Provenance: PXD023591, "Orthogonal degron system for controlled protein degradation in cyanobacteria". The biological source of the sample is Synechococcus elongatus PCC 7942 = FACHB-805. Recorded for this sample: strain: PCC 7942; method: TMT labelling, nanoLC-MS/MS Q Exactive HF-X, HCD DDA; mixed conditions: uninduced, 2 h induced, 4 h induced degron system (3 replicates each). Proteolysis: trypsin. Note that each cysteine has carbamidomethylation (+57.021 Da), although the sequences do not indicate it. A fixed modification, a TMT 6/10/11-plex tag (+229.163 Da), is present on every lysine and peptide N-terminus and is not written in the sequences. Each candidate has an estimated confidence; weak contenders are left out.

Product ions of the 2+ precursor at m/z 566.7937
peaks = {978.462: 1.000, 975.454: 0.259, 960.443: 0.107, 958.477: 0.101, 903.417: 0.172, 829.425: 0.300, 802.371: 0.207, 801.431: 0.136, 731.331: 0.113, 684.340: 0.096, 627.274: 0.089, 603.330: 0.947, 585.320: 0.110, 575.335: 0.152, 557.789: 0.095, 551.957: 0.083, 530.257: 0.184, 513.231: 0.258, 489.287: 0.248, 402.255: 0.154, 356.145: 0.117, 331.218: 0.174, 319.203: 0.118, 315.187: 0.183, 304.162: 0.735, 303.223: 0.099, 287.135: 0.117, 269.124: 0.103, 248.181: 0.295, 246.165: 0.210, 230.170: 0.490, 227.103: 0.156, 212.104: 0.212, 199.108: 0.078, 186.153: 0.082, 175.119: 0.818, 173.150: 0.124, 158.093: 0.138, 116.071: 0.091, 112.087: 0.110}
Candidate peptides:
* TASNPEER (99%)
PTMs: only the fixed ones
Mass error: +0.5 ppm
Matched intensity: 68%
Observed mass: 1131.573 Da
Residues whose order the peaks leave open: P5-E6
Peak annotations: {"b4": 603.33, "y1": 175.12, "y2": 304.16, "intact tag": 230.17, "b6": 829.43, "y4-17": 513.23, "b3": 489.29, "internal-NP": 212.10, "y7": 802.37, "y4": 530.26, "b1": 331.22, "internal-PE": 227.10, "b2": 402.26, "a4": 575.34, "y1-17": 158.09, "a6": 801.43, "internal-PEE": 356.15, "y2-17": 287.14, "y6": 731.33, "imm. R-17": 112.09, "b4-18": 585.32, "b7": 958.48, "a1": 303.22, "parent-18^2+": 557.79, "y5-17": 627.27, "internal-PE-28": 199.11}